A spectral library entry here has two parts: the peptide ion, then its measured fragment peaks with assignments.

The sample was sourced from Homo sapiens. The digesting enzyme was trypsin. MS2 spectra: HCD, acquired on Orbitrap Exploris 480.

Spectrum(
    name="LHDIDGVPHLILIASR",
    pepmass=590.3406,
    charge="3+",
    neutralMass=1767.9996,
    mz=[120.081,129.102,130.065,130.086,136.075,141.066,143.081,145.097,147.113,157.133,158.092,159.076,159.092,166.061,175.119,183.113,185.129,185.164,186.088,187.071,187.144,197.128,199.180,201.123,207.124,215.138,223.155,228.134,228.476,229.116,234.123,235.119,251.150,253.092,366.177,401.165,436.211,446.272,461.796,492.746,510.321,536.268,552.644,552.982,559.355,565.824,630.346,637.293,650.362,651.289,672.441,686.889,734.353,750.377,751.404,760.415,778.427,779.405,785.527,792.411,864.495,922.596,1019.638,1107.616],
    intensity=[100,98,28,17,32,24,15,25,29,42,50,45,47,54,51,22,24,16,23,20,15,21,25,36,24,26,36,19,45,18,24,47,86,17,21,17,29,22,26,26,46,55,18,20,50,16,21,25,25,22,86,16,17,43,55,22,29,29,76,19,19,22,78,16],
    label=["","","","","","","","","","","y1-NH3","","","","y1","","","","","","","","","","","","a2","","","","","","b2","","b3","internal DIDG","","y4","y8^2","b9^2","y9^2","","y15^3","y15^3 M+1","y5","","","","","","y6","","","b7","","","","","y7","","","","y9",""]
)
Conf.: firm, 99%

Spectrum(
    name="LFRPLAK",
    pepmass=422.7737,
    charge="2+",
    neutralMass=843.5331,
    mz=[120.081,129.102,130.086,131.118,136.076,143.118,147.113,157.134,158.093,159.092,171.113,175.119,177.102,195.087,197.129,199.109,200.139,201.124,214.156,218.151,226.119,228.470,233.165,242.150,262.148,288.203,296.149,300.206,324.145,330.665,345.493,364.836,365.175,374.838,375.228,377.178,383.508,383.844,389.171,391.203,407.184,417.260,449.706,458.260,466.277,471.184,476.247,522.261,566.792,567.286,584.391,595.318,599.403,627.404,635.290,644.339,670.442,698.437,708.343,716.447,724.363,731.458,838.400,839.406],
    intensity=[88,100,57,14,18,7,56,11,7,6,5,47,8,8,7,6,11,6,6,9,7,18,6,8,16,28,14,10,19,6,7,6,10,7,9,9,9,7,7,27,5,9,11,8,9,9,10,6,6,5,7,7,11,11,10,14,23,19,9,6,7,19,11,12],
    label=["imm(F)","y1-H2O","y1-NH3","","","","y1","","","","","","","","","","y2-H2O","y2-NH3","","y2","","","a2","","","","","","","","","","","","","","","","","","","b3","","","","","","","","","y5","","a5","b5","","","a6","b6","","","","y6","",""]
)
Conf.: good, 95%

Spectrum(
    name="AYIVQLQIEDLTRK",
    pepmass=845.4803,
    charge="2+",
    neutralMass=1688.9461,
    mz=[120.081,129.102,130.086,136.076,147.113,159.077,169.134,171.113,175.119,185.165,187.072,197.129,199.108,199.180,207.113,213.160,228.134,228.479,235.108,242.150,249.161,254.115,277.155,303.171,341.219,348.192,447.259,457.195,476.254,517.344,536.270,558.328,575.323,613.350,613.841,622.353,632.372,671.885,688.409,723.247,728.437,761.415,784.355,874.497,931.427,932.444,984.546,985.536,987.542,1002.557,1006.404,1030.491,1080.580,1097.614,1098.609,1115.640,1159.548,1214.667,1225.713,1226.679,1227.661,1243.699,1342.769,1455.866],
    intensity=[29,23,6,28,14,10,5,7,14,11,6,7,8,8,44,7,21,16,100,8,6,8,6,9,15,81,17,9,6,20,10,7,11,6,14,9,17,17,8,7,7,30,9,46,12,6,13,19,9,69,18,7,6,6,6,93,10,6,8,21,7,91,64,12],
    label=["","y1-H2O","y1-NH3","imm(Y)","y1","","","","","internal IV-CO","","","","","a2","internal IV","internal VQ","","b2","internal QL","internal YI-CO","","internal YI","","internal IVQ","b3","b4","","","y4","","y9^2","b5","y10-H2O^2","y10-NH3^2","y10^2","y5","y11^2","b6","","y12^2","y6","","y7","","","y8-H2O","y8-NH3","","y8","","","","","y9-NH3","y9","","","","y10-NH3","","y10","y11","y12"]
)
Conf.: firm, 99%

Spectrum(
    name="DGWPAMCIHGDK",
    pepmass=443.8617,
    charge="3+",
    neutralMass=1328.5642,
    mz=[120.081,127.087,129.102,130.065,130.086,132.081,136.076,141.102,143.082,145.061,147.113,157.134,159.092,169.097,170.060,173.056,175.119,185.165,186.124,187.087,195.088,215.139,217.136,228.134,228.458,245.131,253.093,260.197,267.115,288.203,295.117,310.115,310.177,313.127,319.162,359.028,371.190,403.146,438.215,441.215,456.218,457.215,480.219,485.202,486.223,501.330,554.299,569.302,612.375,615.288,630.383,632.367,643.281,672.311,685.339,728.287,743.466,803.353,814.505,830.477,831.472,856.376,874.390,1001.587],
    intensity=[6,2,13,4,7,5,18,23,7,3,8,3,100,17,4,2,5,2,2,8,3,2,3,3,5,3,3,3,2,9,3,3,5,5,6,4,5,2,4,3,10,3,6,3,8,3,2,2,3,2,8,3,3,9,2,2,11,16,5,2,3,2,18,2],
    label=["","","y1-H2O","","y1-NH3","","","internal PA-CO","","a2","y1","","imm(W)","internal PA","","b2","","","","","internal HG","","","","","","","","","","","internal HGD","","","y3","","","internal PAMC","y4-H2O","","y4","","","internal MCIH","y9^2","","","y5","","","","","","y6","","","","y7","","","","y8-H2O","y8",""]
)
Conf.: firm, 99%

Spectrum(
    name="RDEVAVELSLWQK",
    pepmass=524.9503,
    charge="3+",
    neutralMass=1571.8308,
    mz=[120.081,129.102,130.086,136.076,143.118,147.113,159.092,172.116,173.132,174.111,175.118,185.165,186.124,197.129,200.140,201.123,205.097,207.114,212.104,217.137,219.132,228.462,229.118,233.166,234.145,245.132,257.162,258.144,262.141,275.172,278.113,302.152,315.141,333.188,363.187,397.185,401.178,412.267,461.250,497.359,500.244,543.290,567.277,568.279,571.283,574.338,587.282,642.357,661.367,670.351,716.347,736.450,738.405,771.397,774.450,785.351,799.394,801.378,802.380,803.384,885.480,903.491,916.471,951.469],
    intensity=[77,50,19,37,9,33,29,30,16,8,19,9,8,9,8,23,8,15,13,76,35,38,11,8,12,12,9,15,9,14,8,8,12,9,16,7,19,17,25,21,36,19,14,14,100,14,9,20,44,44,11,17,9,14,21,9,58,32,41,63,10,15,19,11],
    label=["","y1-H2O","y1-NH3","","","y1","imm(W)","","","","","","","","","","","","","","","","","","","","y2-H2O","y2-NH3","","y2","","","","","","","b3","","y3","","b4","a5","","","b5","y4","","y11-H2O^2","y5","b6","","","","a7","y6","","b7","","","","y7-H2O","y7","",""]
)
Conf.: firm, 99%